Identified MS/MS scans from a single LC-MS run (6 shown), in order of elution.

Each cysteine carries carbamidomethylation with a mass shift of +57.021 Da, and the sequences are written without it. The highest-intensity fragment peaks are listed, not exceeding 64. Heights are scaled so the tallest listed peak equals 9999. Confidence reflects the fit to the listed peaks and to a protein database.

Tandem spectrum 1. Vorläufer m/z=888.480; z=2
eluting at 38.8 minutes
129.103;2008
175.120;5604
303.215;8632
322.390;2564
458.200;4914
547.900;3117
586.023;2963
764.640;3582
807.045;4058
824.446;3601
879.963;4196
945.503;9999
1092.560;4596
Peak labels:
- y1, 175.120
- y2, 303.215
- b4, 458.200
- p-NH3²⁺, 879.963
- y8, 945.503
Matches:
1. ERGDLLFPSIESEKR | good
Mods: none
Calculated monoisotopic mass: 1774.9214 Da
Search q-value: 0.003
Source protein: Small ribosomal subunit protein eS27 (rps27, Q8T1V4)

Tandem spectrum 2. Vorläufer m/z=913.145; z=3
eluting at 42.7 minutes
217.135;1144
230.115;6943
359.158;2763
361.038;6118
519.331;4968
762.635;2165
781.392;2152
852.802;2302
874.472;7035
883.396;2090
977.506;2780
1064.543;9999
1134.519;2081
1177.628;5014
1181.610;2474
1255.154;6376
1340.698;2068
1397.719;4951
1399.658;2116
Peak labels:
- b2, 230.115
- b3, 359.158
- y4, 519.331
- y8, 977.506
- y9, 1064.543
- y10, 1177.628
- y20-NH3²⁺, 1181.610
- y11, 1340.698
- b12, 1397.719
Matches:
1. TQEIIRPTNTENYISNETNPFKK | good
Mods: none
Calculated monoisotopic mass: 2736.3719 Da
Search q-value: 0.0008
Source protein: Transmembrane protein (DDB_G0272232, B0M0Q3)

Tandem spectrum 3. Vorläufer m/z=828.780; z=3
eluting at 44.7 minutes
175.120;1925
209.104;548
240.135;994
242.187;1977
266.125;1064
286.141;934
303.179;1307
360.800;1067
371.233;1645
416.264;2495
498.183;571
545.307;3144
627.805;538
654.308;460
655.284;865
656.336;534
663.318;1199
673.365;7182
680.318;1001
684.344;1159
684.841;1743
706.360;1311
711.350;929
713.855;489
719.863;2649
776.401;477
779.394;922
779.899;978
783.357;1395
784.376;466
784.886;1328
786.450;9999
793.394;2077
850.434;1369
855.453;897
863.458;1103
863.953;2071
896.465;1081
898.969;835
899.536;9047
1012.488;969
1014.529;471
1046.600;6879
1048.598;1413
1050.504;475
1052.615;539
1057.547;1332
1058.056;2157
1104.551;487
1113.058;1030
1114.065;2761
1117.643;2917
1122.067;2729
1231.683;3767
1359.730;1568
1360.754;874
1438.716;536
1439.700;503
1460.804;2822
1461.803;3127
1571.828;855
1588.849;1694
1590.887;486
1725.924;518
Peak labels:
- y1, 175.120
- int(AH), 209.104
- b2, 242.187
- int(HQ), 266.125
- y2, 303.179
- b3, 371.233
- y3, 416.264
- y4, 545.307
- y5-NH3, 656.336
- y5, 673.365
- b12²⁺, 684.344
- b12²⁺ 13C, 684.841
- b13-NH3²⁺, 711.350
- b13²⁺, 719.863
- b14-NH3²⁺, 784.886
- y6, 786.450
- b14²⁺, 793.394
- y14²⁺, 863.458
- y14²⁺ 13C, 863.953
- b8, 896.465
- y15²⁺, 898.969
- y7, 899.536
- y8, 1046.600
- y18²⁺, 1057.547
- y18²⁺ 13C, 1058.056
- y19-H2O²⁺, 1113.058
- y9, 1117.643
- y19²⁺, 1122.067
- y10, 1231.683
- y11, 1359.730
- b13, 1438.716
- y12, 1460.804
- y12 13C, 1461.803
- y13-NH3, 1571.828
- y13, 1588.849
- y14, 1725.924
Matches:
1. IKESMVAHQTQNAFLLQEIQR | firm
Mods: none
Calculated monoisotopic mass: 2483.2955 Da
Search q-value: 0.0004
Source protein: PH domain-containing protein DDB_G0275795 (DDB_G0275795, Q1ZXL0)

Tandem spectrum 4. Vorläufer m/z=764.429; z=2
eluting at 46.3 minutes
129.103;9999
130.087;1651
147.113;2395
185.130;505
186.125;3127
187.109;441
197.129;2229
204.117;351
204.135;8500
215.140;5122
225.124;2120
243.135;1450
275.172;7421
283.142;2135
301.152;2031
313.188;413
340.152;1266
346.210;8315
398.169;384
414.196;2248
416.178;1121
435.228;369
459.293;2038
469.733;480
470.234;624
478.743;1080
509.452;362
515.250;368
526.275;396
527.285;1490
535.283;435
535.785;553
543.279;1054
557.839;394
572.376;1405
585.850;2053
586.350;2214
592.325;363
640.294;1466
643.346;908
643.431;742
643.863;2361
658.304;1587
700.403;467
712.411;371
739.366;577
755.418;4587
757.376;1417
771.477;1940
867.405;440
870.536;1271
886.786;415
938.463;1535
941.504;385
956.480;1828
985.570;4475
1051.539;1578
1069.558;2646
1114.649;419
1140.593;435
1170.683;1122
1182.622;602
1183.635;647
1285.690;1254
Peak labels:
- y1-H2O, 129.103
- y1-NH3, 130.087
- y1, 147.113
- int(AL), 185.130
- y2-H2O, 186.125
- y2-NH3, 187.109
- y2, 204.135
- a2, 215.140
- b2-H2O, 225.124
- b2, 243.135
- y3, 275.172
- int(DGK), 301.152
- int(QAL), 313.188
- b3-H2O, 340.152
- y4, 346.210
- int(DVQA), 414.196
- int(DGKD), 416.178
- y5, 459.293
- b9-H2O²⁺, 469.733
- b9²⁺, 478.743
- b10-H2O²⁺, 526.275
- b10²⁺, 535.283
- b10²⁺ 13C, 535.785
- b5, 543.279
- y6, 572.376
- y12²⁺, 585.850
- y12²⁺ 13C, 586.350
- b6-H2O, 640.294
- b6, 658.304
- b7-H2O, 739.366
- p-H2O²⁺, 755.418
- b7, 757.376
- y8, 771.477
- y9, 870.536
- b9-H2O, 938.463
- b9, 956.480
- y10, 985.570
- b10-H2O, 1051.539
- b10, 1069.558
- y12, 1170.683
- b11, 1182.622
- b11 13C, 1183.635
Matches:
1. ELDGKDVQALIAAGK | firm
Mods: none
Calculated monoisotopic mass: 1526.8304 Da
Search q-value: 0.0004
Source protein: Large ribosomal subunit protein P2 (rplp2, P22683)

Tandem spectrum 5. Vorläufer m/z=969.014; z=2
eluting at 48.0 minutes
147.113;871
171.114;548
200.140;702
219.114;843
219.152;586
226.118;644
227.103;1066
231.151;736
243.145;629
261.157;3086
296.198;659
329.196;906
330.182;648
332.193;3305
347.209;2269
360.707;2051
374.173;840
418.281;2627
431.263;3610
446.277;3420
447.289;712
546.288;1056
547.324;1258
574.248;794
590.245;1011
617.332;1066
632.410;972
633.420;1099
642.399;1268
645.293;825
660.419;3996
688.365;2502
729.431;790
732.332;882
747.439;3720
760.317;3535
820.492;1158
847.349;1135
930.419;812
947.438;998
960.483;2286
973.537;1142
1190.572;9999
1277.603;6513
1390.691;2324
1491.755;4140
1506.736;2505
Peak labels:
- y1, 147.113
- int(VA), 171.114
- b2, 200.140
- int(AF), 219.114
- int(PE), 227.103
- y2-H2O, 243.145
- y2, 261.157
- b3-H2O, 329.196
- b3-NH3, 330.182
- y3, 332.193
- b3, 347.209
- int(PEF), 374.173
- a4, 418.281
- y4, 431.263
- b4, 446.277
- y5, 546.288
- b5, 547.324
- int(PEFEA), 574.248
- y6, 617.332
- b6-H2O, 642.399
- int(PEFEAA), 645.293
- y7, 688.365
- b7-H2O, 729.431
- b7, 747.439
- b9, 973.537
- y11, 1190.572
- y12, 1277.603
- y13, 1390.691
Matches:
1. KAFVTLSPEFEAADVANK | firm
Mods: none
Calculated monoisotopic mass: 1935.9942 Da
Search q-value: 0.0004
Source protein: Large ribosomal subunit protein uL23 (rpl23a, Q54BQ3)

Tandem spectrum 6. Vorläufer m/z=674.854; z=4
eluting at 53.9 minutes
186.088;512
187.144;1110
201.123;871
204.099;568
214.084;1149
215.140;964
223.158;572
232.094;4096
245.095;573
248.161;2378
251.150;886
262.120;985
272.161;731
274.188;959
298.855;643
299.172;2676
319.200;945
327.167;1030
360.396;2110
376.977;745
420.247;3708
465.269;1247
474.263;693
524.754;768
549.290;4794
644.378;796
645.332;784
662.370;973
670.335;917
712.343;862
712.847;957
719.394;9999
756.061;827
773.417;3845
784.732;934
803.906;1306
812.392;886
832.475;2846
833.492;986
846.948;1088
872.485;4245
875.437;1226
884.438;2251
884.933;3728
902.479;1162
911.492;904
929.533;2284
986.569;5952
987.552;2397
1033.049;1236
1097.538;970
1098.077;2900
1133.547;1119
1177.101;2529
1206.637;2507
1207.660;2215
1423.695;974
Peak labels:
- int(SI), 201.123
- a3, 204.099
- b3-H2O, 214.084
- b3, 232.094
- y2, 248.161
- int(HL), 251.150
- int(ISA), 272.161
- y3, 319.200
- b4-H2O, 327.167
- y4, 420.247
- y9²⁺, 465.269
- y5, 549.290
- y6, 662.370
- p-H2O⁴⁺, 670.335
- y7, 719.394
- y22³⁺, 784.732
- y8, 832.475
- y16²⁺, 846.948
- b17-H2O²⁺, 875.437
- b17²⁺, 884.438
- b17²⁺ 13C, 884.933
- y17-NH3²⁺, 902.479
- y9, 929.533
- y10, 986.569
- y12, 1206.637
Matches:
1. SGSISAMELQHLHVGYGPLGIETATK | firm
Mods: none
Calculated monoisotopic mass: 2695.3640 Da
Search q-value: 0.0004
Source protein: Penta-EF hand domain-containing protein 1 (pefA, Q95YL5)

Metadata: Species of origin: Dictyostelium discoideum. Digest: trypsin. Acquisition details: instrument Q Exactive, fragmentation HCD.